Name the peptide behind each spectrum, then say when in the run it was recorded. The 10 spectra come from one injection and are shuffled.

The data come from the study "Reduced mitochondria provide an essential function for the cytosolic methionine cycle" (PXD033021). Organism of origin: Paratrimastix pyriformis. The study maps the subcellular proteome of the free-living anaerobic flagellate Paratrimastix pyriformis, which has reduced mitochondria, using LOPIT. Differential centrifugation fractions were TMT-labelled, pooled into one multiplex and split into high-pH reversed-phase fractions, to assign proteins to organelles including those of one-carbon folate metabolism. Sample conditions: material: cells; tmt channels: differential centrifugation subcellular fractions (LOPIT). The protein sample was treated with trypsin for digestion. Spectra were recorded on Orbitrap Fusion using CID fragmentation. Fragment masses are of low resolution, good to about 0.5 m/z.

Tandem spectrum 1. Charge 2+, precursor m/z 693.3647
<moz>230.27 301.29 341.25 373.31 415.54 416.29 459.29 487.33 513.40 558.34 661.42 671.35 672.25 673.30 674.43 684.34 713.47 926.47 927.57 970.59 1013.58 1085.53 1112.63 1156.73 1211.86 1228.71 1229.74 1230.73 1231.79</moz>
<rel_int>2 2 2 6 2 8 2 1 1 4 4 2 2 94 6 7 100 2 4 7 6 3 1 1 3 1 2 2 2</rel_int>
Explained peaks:
y3: 373.31
y6: 713.47
y9: 970.59
y10: 1085.53
b1: 301.29
b2: 416.29
b3: 487.33
b4: 558.34
b5: 673.30
b8: 1013.58
b9: 1112.63
b10: 1211.86
a3: 459.29
precursor-H2O 2+: 684.34
b5 iso1: 674.43
Leading candidate: [TMT6plex]-ADAADPQDVVR
Estimated confidence: very strong, 99%
Retention time: 66.1 min

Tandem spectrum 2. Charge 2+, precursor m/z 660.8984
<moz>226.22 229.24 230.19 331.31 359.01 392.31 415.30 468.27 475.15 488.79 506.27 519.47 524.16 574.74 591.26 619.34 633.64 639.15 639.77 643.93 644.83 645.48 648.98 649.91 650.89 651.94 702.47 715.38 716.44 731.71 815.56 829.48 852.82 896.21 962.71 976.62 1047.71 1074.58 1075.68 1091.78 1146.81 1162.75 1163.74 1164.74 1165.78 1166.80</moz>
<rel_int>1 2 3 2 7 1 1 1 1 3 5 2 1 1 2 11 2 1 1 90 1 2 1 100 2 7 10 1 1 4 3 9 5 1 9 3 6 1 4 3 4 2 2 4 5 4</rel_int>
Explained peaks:
y6: 702.47
y7: 815.56
y8: 962.71
b2: 506.27
b3: 619.34
b5: 829.48
b6: 976.62
b7: 1047.71
b8: 1146.81
a1: 331.31
precursor-H2O 2+: 651.94
Leading candidate: [TMT6plex]-EFLPIFAVR
Estimated confidence: very strong, 99%
Retention time: 138.0 min

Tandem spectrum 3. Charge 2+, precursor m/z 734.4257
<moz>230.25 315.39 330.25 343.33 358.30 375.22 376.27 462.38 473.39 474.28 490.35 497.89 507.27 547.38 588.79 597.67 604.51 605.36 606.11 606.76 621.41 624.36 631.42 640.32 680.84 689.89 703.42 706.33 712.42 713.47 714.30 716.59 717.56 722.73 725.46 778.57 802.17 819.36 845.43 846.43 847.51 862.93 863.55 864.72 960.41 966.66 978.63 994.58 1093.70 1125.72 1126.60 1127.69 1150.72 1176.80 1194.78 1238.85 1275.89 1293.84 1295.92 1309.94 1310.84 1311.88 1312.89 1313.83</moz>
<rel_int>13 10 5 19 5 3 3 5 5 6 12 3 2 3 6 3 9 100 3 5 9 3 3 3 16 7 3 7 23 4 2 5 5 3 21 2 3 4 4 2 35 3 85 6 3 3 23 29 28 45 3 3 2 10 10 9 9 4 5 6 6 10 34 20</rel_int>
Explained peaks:
y3: 375.22
y4: 474.28
y5: 621.41
y7: 863.55
y8: 978.63
y9: 1125.72
b1: 343.33
b2: 490.35
b3: 605.36
b5: 847.51
b6: 994.58
b7: 1093.70
b8: 1194.78
b9: 1293.84
y3-NH3: 358.30
b2-NH3: 473.39
b8-H2O: 1176.80
b9-H2O: 1275.89
a1: 315.39
a2: 462.38
a6: 966.66
precursor-H2O 2+: 725.46
y7 iso1: 864.72
y9 iso1: 1126.60
Leading candidate: [TMT6plex]-LFDEIFVTVR
Estimated confidence: very strong, 99%
Retention time: 147.3 min

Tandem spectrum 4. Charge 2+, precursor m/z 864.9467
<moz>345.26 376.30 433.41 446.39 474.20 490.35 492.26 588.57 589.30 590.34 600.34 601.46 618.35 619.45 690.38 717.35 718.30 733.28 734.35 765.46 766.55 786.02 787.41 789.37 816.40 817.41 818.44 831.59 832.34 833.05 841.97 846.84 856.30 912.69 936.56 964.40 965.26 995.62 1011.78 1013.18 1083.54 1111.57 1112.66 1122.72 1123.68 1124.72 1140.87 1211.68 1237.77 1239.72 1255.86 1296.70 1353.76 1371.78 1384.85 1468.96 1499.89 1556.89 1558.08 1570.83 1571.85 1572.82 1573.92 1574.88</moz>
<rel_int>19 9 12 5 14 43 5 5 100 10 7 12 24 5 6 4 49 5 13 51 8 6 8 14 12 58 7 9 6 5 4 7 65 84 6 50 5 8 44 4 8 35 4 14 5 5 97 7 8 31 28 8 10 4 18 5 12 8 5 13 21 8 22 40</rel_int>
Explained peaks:
y1: 376.30
y2: 433.41
y3: 490.35
y4: 618.35
y5: 765.46
y6: 912.69
y7: 1011.78
y8: 1140.87
y9: 1255.86
y10: 1384.85
b1: 345.26
b2: 474.20
b3: 589.30
b4: 718.30
b5: 817.41
b6: 964.40
b7: 1111.57
b8: 1239.72
b9: 1296.70
b10: 1353.76
y4-H2O: 600.34
y4-NH3: 601.46
y8-H2O: 1122.72
y9-H2O: 1237.77
a2: 446.39
a4: 690.38
a5: 789.37
a6: 936.56
a7: 1083.54
a8: 1211.68
precursor-H2O 2+: 856.30
b3 iso1: 590.34
y4 iso1: 619.45
y5 iso1: 766.55
b5 iso1: 818.44
b6 iso1: 965.26
b7 iso1: 1112.66
Leading candidate: [TMT6plex]-DEDEVFFQGGK[TMT6plex]
Estimated confidence: very strong, 99%
Retention time: 100.7 min

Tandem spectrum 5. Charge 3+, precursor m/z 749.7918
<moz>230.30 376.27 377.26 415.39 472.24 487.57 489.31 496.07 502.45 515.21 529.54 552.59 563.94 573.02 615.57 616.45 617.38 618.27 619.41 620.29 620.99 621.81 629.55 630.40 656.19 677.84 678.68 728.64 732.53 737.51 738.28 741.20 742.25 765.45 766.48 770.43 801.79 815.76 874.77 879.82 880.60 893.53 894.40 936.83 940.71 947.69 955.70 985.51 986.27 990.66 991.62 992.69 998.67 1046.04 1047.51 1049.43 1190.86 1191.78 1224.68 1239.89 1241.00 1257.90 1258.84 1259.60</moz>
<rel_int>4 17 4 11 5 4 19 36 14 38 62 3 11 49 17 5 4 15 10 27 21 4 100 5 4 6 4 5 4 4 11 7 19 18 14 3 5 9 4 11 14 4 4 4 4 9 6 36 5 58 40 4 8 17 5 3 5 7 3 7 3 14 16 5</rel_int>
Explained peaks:
y1: 376.27
y2: 489.31
y3: 618.27
y4: 765.45
y5: 893.53
y6: 990.66
y6 2+: 496.07
y7 2+: 552.59
y8: 1190.86
b3 2+: 415.39
b5 2+: 529.54
b6 2+: 573.02
b7: 1257.90
b7 2+: 629.55
b8 2+: 677.84
b9 2+: 742.25
b10 2+: 815.76
b11 2+: 879.82
b12 2+: 936.83
b6-H2O 2+: 563.94
b7-H2O 2+: 620.29
y1 iso1: 377.26
y6 iso1: 991.62
Leading candidate: [TMT6plex]-K[TMT6plex]IEIDSLPQFELK[TMT6plex]
Estimated confidence: very strong, 99%
Retention time: 124.9 min

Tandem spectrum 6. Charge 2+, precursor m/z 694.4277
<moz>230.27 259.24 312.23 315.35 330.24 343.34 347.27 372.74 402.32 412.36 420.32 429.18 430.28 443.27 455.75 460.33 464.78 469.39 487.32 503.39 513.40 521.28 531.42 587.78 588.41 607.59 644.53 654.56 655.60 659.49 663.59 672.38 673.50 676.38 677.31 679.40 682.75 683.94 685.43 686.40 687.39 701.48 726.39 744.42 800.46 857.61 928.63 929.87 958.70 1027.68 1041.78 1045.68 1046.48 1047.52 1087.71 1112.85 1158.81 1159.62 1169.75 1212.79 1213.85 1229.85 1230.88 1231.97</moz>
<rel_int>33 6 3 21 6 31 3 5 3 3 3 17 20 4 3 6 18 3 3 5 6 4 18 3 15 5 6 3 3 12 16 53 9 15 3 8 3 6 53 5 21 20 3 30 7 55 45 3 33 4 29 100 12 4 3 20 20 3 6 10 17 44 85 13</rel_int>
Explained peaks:
y3: 347.27
y4: 460.33
y6: 644.53
y7: 701.48
y9: 857.61
y10: 958.70
y11: 1045.68
b1: 343.34
b2: 430.28
b4: 588.41
b5: 687.39
b6: 744.42
b8: 928.63
b9: 1041.78
b10: 1112.85
b11: 1213.85
y2-NH3: 259.24
y3-NH3: 330.24
y4-NH3: 443.27
y11-H2O: 1027.68
b2-H2O: 412.36
a1: 315.35
a2: 402.32
a3: 503.39
a5: 659.49
y5 or b3: 531.42
precursor-H2O 2+: 685.43
Leading candidate: [TMT6plex]-LSTGVGLALATR
Estimated confidence: very strong, 99%
Retention time: 104.9 min

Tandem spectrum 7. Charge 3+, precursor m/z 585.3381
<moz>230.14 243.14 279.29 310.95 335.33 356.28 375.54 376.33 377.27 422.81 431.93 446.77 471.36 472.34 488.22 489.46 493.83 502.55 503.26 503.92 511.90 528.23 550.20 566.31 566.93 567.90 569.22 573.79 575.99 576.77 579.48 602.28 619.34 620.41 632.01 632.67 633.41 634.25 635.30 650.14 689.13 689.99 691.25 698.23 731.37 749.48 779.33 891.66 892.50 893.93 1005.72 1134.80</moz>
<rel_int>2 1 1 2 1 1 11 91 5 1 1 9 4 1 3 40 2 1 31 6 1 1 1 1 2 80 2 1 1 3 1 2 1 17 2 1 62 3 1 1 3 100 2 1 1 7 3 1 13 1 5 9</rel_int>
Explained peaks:
y1: 376.33
y2: 489.46
y3: 620.41
y3 2+: 310.95
y4: 749.48
y4 2+: 375.54
y6 2+: 488.22
b4: 779.33
b5: 892.50
b5 2+: 446.77
b6: 1005.72
b7: 1134.80
b7 2+: 567.90
b8 2+: 633.41
b9 2+: 689.99
y2-H2O: 471.36
y3-H2O: 602.28
b2 or b6 2+: 503.26
y1 iso1: 377.27
y2-H2O iso1: 472.34
Leading candidate: [TMT6plex]-IC[Carbamidomethyl]FELLEMLK[TMT6plex]
Estimated confidence: very strong, 99%
Retention time: 167.5 min

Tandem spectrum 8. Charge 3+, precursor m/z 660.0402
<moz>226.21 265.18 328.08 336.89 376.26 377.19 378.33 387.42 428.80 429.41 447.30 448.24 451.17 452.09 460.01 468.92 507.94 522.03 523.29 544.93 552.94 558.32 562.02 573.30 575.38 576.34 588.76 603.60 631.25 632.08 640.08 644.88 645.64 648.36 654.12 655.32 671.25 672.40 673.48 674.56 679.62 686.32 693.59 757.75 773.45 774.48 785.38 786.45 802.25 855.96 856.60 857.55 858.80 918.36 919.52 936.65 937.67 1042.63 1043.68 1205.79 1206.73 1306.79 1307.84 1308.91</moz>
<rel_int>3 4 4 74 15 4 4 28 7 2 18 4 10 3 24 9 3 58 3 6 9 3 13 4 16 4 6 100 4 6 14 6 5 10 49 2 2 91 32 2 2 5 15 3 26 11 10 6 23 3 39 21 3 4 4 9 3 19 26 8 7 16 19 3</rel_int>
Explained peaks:
y1: 376.26
y2: 447.30
y3: 575.38
y4: 672.40
y4 2+: 336.89
y5: 773.45
y5 2+: 387.42
y6: 936.65
y6 2+: 468.92
y7 2+: 562.02
b3: 573.30
b4: 686.32
b5: 785.38
b6: 856.60
b6 2+: 428.80
b7: 1042.63
b7 2+: 522.03
b8: 1205.79
b8 2+: 603.60
b9: 1306.79
b12 2+: 802.25
y3-NH3: 558.32
y6-NH3: 919.52
y6-H2O 2+: 460.01
y7-H2O 2+: 552.94
b9-H2O 2+: 644.88
b10-H2O 2+: 693.59
y1 iso1: 377.19
y2 iso1: 448.24
y3 iso1: 576.34
y4 iso1: 673.48
y5 iso1: 774.48
b5 iso1: 786.45
b6 iso1: 857.55
y6 iso1: 937.67
b8 iso1: 1206.73
Leading candidate: [TMT6plex]-VEDIVAWYTPQAK[TMT6plex]
Estimated confidence: very strong, 99%
Retention time: 133.5 min

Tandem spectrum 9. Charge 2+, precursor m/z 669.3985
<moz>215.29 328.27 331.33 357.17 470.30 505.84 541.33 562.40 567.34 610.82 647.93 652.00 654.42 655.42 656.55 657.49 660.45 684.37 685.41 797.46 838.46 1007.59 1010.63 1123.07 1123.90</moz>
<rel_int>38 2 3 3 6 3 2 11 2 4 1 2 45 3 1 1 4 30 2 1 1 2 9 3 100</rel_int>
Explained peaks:
y2: 215.29
y3: 328.27
y7: 684.37
y8: 797.46
y10: 1007.59
b1: 331.33
b3: 541.33
b4: 654.42
b6: 838.46
b8: 1010.63
b9 2+: 562.40
precursor-H2O 2+: 660.45
b4 iso1: 655.42
y7 iso1: 685.41
Leading candidate: [TMT6plex]-TPLIPSGDLPV
Estimated confidence: very strong, 99%
Retention time: 146.1 min

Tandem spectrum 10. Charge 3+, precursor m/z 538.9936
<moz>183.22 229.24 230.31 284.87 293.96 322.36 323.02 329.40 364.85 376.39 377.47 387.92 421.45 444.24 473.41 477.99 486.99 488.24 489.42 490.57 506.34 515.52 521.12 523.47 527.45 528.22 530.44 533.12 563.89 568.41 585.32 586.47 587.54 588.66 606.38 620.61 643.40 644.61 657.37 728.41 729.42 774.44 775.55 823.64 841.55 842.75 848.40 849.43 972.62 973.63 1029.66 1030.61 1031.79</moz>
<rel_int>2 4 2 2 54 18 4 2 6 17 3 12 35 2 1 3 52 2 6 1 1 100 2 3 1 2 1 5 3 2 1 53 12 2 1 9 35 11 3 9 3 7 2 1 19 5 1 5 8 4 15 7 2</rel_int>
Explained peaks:
y1: 376.39
y2: 489.42
y3: 586.47
y3 2+: 293.96
y4: 643.40
y4 2+: 322.36
y5: 774.44
y5 2+: 387.92
b3: 528.22
b4: 657.37
b5: 728.41
b5 2+: 364.85
b6: 841.55
b6 2+: 421.45
b7: 972.62
b7 2+: 486.99
b8: 1029.66
b8 2+: 515.52
b9 2+: 563.89
b10 2+: 620.61
y3-H2O: 568.41
b7-H2O 2+: 477.99
precursor-H2O 3+: 533.12
y1 iso1: 377.47
y2 iso1: 490.57
y3 iso1: 587.54
b5 iso1: 729.42
y5 iso1: 775.55
b6 iso1: 842.75
b7 iso1: 973.63
b8 iso1: 1030.61
Leading candidate: [TMT6plex]-AQVEALMGPLK[TMT6plex]
Estimated confidence: very strong, 99%
Retention time: 114.9 min